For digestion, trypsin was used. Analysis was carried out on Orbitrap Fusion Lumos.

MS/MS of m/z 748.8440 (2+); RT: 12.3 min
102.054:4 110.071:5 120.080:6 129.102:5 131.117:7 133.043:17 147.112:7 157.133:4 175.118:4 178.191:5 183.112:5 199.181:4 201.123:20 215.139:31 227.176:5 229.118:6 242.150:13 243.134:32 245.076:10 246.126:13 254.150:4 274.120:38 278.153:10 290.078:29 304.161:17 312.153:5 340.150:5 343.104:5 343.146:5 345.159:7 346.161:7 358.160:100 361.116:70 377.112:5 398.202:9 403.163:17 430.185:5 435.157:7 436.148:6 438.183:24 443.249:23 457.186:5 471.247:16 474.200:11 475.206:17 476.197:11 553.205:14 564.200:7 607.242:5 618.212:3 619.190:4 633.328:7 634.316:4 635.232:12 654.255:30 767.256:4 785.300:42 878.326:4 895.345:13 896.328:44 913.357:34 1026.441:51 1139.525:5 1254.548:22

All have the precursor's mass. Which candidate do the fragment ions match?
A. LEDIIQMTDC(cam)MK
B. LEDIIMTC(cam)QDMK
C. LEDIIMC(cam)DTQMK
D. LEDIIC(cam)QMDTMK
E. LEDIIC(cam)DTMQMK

A; LEDIIQMTDC(cam)MK. Matched b and y ions by option: 14 for A, 10 for B, 10 for C, 10 for D and 10 for E.

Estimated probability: 0.99
Explained peaks:
m/z 147.112: y1
m/z 278.153: y2
m/z 438.183: y3
m/z 553.205: y4
m/z 654.255: y5
m/z 785.300: y6
m/z 913.357: y7
m/z 457.186: y7^2
m/z 1026.441: y8
m/z 1139.525: y9
m/z 1254.548: y10
m/z 243.134: b2
m/z 358.160: b3
m/z 471.247: b4
m/z 129.102: y1-18
m/z 895.345: y7-18
m/z 896.328: y7-17
m/z 340.150: b3-18
m/z 215.139: a2
m/z 443.249: a4
m/z 199.181: internal II-28
m/z 201.123: internal DI-28
m/z 227.176: internal II
m/z 229.118: internal DI
m/z 242.150: internal IQ
m/z 245.076: internal ED
m/z 377.112: internal TDC(cam)
m/z 102.054: Imm-E
m/z 133.043: Imm-C(cam)